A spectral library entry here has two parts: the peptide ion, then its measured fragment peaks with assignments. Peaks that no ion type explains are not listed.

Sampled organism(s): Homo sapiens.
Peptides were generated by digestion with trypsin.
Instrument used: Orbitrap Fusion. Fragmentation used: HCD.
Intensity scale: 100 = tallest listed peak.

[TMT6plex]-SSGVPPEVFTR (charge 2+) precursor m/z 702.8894
175.119 24 y1
230.170 88 intact tag
259.140 10 y2-NH3
317.202 18 b1
461.256 24 b3
522.304 29 y4
532.330 36 a4
560.324 100 b4
693.885 16 p-H2O++
828.423 16 y7-NH3
845.452 75 y7
883.473 26 b7
982.541 15 b8
1001.540 12 y9
1088.573 22 y10
Estimated confidence: 99%

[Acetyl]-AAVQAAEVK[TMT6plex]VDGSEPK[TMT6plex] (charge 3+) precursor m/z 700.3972
143.118 6 AV-CO internal
171.113 7 AV internal
185.092 43 b2
200.103 9 QA internal
228.134 18 VQ internal
230.170 38 intact tag
237.168 9 y2++
256.166 27 a3
271.140 6 QAA internal
284.160 58 b3
299.171 10 AVQ internal
376.275 15 y1
412.219 17 b4
457.333 5 VK[TMT6plex] internal
473.328 100 y2
483.256 32 b5
554.294 13 b6
572.360 7 K[TMT6plex]VD internal
586.377 10 EVK[TMT6plex] internal
602.372 8 y3
657.412 12 AEVK[TMT6plex] internal
659.395 28 y8++
689.405 6 y4
708.927 31 y9++
746.424 38 y5
773.450 34 y10++
799.960 9 y11-H2O++
808.967 55 y11++
835.484 6 y12-H2O++
844.486 70 y12++
861.452 28 y6
899.507 12 y13-H2O++
900.005 26 y13-NH3++
908.513 45 y13++
960.519 20 y7
Estimated confidence: 99%

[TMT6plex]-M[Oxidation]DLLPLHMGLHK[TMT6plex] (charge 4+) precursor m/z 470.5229
110.071 31 imm(H)
183.149 11 LP-CO internal
211.144 3 LP internal
230.170 11 intact tag
241.112 3 HM-CO internal
251.150 8 LH internal
257.171 11 y2++
269.107 12 HM internal
317.851 6 y6+++
326.128 3 HMG internal
342.224 4 y4++
348.203 16 PLH internal
376.276 33 y1
377.206 6 b1
382.191 3 LHM internal
387.897 13 y8+++
407.744 17 y5++
428.234 44 b2-CH4SO
439.212 7 LHMG internal
476.274 61 y6++
479.243 3 PLHM internal
492.233 100 b2
513.334 39 y2
532.816 17 y7++
536.265 6 PLHMG internal
541.319 30 b3-CH4SO
577.322 7 a3
581.342 56 y8++
605.317 72 b3
626.417 12 y3
637.884 3 y9++
649.350 8 PLHMGL internal
654.403 14 b4-CH4SO
683.441 49 y4
718.401 20 b4
814.482 35 y5
951.541 5 y6
Estimated confidence: 99%

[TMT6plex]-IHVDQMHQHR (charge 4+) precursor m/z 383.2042
101.071 7 imm(Q)
104.053 5 imm(M)
110.071 100 imm(H)
112.087 5 imm(R-NH3)
158.092 6 y1-NH3
175.119 36 y1
212.108 3 y3-NH3++
230.170 44 intact tag
240.660 9 b2++
244.093 8 DQ internal
266.125 4 HQ internal
289.150 5 y4++
295.151 3 y2-NH3
312.178 17 y2
315.259 22 a1
343.161 3 VDQ internal
343.254 39 b1
347.708 17 b4++
397.166 2 QMH internal
410.189 4 y6-NH3++
411.737 15 b5++
422.225 4 y3-H2O
423.208 6 y3-NH3
440.236 21 y3
452.318 7 a2
476.214 5 y7++
480.313 31 b2
560.270 3 y4-NH3
577.296 17 y4
694.409 16 b4
708.336 7 y5
822.468 6 b5
953.505 3 b6
Estimated confidence: 99%

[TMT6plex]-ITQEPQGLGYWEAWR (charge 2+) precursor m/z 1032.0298
136.076 4 imm(Y)
159.092 9 imm(W)
175.119 19 y1
230.170 56 intact tag
315.259 27 a1
343.254 40 b1
344.171 6 y2-NH3
432.235 19 y3
444.302 15 b2
544.367 6 a3
561.278 4 y4
572.359 21 b3
673.408 21 a4
701.404 66 b4
747.357 7 y5
926.514 10 b6
967.438 16 y7
983.534 14 b7
1023.023 15 p-H2O++
1023.524 23 p-NH3++
1068.623 4 a8
1080.528 5 y8
1096.624 12 b8
1137.543 15 y9
1153.639 9 b9
1316.707 11 b10
1345.640 5 y11-NH3
1362.658 100 y11
1491.700 18 y12
1602.734 5 y13-NH3
1619.758 15 y13
1631.820 7 b12
1720.806 40 y14
Estimated confidence: 99%